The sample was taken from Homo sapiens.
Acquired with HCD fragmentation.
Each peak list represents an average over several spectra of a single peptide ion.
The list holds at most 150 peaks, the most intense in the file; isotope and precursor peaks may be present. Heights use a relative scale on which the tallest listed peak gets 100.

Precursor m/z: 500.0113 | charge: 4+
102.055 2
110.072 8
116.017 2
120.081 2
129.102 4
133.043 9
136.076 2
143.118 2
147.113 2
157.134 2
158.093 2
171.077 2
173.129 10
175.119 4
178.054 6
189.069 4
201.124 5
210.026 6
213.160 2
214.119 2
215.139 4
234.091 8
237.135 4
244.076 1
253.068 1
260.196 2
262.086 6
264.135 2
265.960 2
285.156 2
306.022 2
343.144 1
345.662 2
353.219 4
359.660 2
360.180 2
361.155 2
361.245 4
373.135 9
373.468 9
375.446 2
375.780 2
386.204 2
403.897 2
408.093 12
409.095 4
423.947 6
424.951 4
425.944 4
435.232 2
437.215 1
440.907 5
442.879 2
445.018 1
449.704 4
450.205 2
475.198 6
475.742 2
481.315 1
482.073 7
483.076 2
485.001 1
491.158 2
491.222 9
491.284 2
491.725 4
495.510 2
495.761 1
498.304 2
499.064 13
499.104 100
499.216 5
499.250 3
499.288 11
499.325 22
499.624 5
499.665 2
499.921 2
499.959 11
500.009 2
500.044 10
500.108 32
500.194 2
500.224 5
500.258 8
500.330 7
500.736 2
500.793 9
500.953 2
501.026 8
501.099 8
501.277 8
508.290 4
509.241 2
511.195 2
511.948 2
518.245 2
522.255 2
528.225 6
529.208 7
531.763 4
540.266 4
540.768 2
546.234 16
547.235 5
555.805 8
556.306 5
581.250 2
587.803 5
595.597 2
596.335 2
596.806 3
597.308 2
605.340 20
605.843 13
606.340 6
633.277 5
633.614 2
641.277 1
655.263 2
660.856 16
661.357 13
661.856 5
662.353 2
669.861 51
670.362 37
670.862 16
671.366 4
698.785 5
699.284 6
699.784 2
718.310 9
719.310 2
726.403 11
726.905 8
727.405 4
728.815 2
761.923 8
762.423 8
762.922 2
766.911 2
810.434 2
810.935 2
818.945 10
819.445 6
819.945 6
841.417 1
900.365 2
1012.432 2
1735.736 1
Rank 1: C[Carbamidomethyl]TVNALEVERQAQHTLK
Conf.: 99%
PTMs: carbamidomethylation on C1
Chemical formula: C83H141N27O28S
Calculated monoisotopic mass: 1996.0160 Da
Intensity explained: 44%
Cleavages seen: 12 of 16
Order taken from the database: C1-T2, R10-Q13
Fragment matches:
ion	m/z
y11++	669.86
y11++ 13C	670.36
y10++	605.34
y11-H2O++	660.86
y11++ 13C2	670.86
b5	546.23
y10++ 13C	605.84
y11-H2O++ 13C	661.36
y12++	726.40
internal-TV-CO	173.13
y14++	818.95
a1	133.04
y9++	555.81
y13++ 13C	762.42
y12++ 13C	726.91
a2	234.09
Imm-H	110.07
y13++	761.92
b5-NH3	529.21
y14++ 13C2	819.95
b4	475.20
b2	262.09
y14++ 13C	819.45
y10++ 13C2	606.34
b5-H2O	528.23
y9++ 13C	556.31
y11-H2O++ 13C2	661.86
b5 13C	547.24
internal-TV	201.12
y1-H2O	129.10
y12++ 13C2	727.41
internal-TL	215.14
y3	361.25
y11++ 13C3	671.37
y11-H2O++ 13C3	662.35
y1	147.11
parent-H2O++++	495.51
internal-VN	214.12
y13++ 13C2	762.92
Imm-E	102.06
y10-H2O++	596.34
b3	361.16
a5	518.25
y4	498.30
y8++	491.28
y2	260.20
y14-NH3++ 13C	810.94
internal-TVNA	386.20
y14-NH3++	810.43
parent++++	500.01
y10+++	403.90
internal-VNA	285.16
b2-H2O	244.08
parent-H2O++++ 13C	495.76
b3-H2O	343.14